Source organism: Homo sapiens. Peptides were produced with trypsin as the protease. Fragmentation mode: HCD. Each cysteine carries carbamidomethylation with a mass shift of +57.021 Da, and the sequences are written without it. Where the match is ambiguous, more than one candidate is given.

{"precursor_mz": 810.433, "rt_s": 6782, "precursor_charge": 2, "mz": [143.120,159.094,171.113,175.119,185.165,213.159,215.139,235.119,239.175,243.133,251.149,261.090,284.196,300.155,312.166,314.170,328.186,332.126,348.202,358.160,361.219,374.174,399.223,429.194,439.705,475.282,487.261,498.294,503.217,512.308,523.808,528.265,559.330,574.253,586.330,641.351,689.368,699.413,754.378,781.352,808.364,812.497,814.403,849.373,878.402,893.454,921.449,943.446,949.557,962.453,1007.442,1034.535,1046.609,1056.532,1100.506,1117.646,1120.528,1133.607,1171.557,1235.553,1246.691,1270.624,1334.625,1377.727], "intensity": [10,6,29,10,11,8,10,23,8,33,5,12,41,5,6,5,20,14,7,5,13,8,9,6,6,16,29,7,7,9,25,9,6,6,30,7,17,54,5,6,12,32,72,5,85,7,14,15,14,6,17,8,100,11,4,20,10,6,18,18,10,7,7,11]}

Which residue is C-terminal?
Arginine, symbol R.

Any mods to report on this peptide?
Yes, deamidation on Q2.

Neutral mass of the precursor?
First m/z − 1.00728, then × 2: 1618.851 Da.

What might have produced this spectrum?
{"LQ[+0.9840]MEAPHIIVGTPGR": "near certain"}

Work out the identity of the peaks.
1046.609: y10+
699.413: y7+
243.133: b2+
812.497: y8+
586.330: y6+
487.261: y5+
523.808: y10++
235.119: int PH
1117.646: y11+
689.368: y13++
475.282: y9++
949.557: y9+
332.126: int MEA
921.449: b8+
808.364: b7+
261.090: int Q[+0.9840]M
185.165: int IV-CO
1377.727: y13+
215.139: a2+
1246.691: y12+
175.119: y1+
1034.535: b9+
213.159: int IV
374.174: b3+
348.202: int PHI
503.217: b4+
893.454: a8+
312.166: y3-NH3+
574.253: b5+
1133.607: b10+
559.330: y11++
251.149: int HI

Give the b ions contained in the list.
b2, b3, b4, b5, b7, b8, b9 and b10.